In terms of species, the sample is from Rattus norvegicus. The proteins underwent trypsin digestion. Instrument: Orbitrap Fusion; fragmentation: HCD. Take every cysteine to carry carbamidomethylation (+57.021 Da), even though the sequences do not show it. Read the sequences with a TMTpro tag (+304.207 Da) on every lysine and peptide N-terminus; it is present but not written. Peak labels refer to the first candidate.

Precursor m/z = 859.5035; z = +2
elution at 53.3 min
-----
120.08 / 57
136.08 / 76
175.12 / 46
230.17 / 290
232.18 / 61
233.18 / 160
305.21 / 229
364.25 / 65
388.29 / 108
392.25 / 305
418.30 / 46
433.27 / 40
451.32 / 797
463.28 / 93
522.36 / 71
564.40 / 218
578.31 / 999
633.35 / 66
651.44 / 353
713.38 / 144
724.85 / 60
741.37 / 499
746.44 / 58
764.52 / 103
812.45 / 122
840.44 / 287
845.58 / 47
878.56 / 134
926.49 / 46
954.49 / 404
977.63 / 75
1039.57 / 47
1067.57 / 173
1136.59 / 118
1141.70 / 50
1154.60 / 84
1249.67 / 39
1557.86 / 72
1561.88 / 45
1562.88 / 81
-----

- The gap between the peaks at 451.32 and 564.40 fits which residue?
  Gap of 113.08 observed, consistent with residue mass 113.08 for leucine or isoleucine (L/I).

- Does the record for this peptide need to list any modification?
  No, none to report.

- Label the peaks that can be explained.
  y1 451.32
y2 564.40
y3 651.44
y4 764.52
y5 878.56
y6 977.63
b1 392.25
b2 463.28
b3 578.31
b4 741.37
b5 840.44
b6 954.49
b7 1067.57
b8 1154.60
b8-H2O 1136.59
b9-H2O 1249.67
a1 364.25
a4 713.38
a5 812.45
a6 926.49
a7 1039.57
Y immonium 136.08
whole tag 305.21

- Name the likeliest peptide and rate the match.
  SADYVNLSLK [99%]

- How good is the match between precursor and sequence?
  The error is +1.0 ppm relative to the theoretical m/z of 859.5026.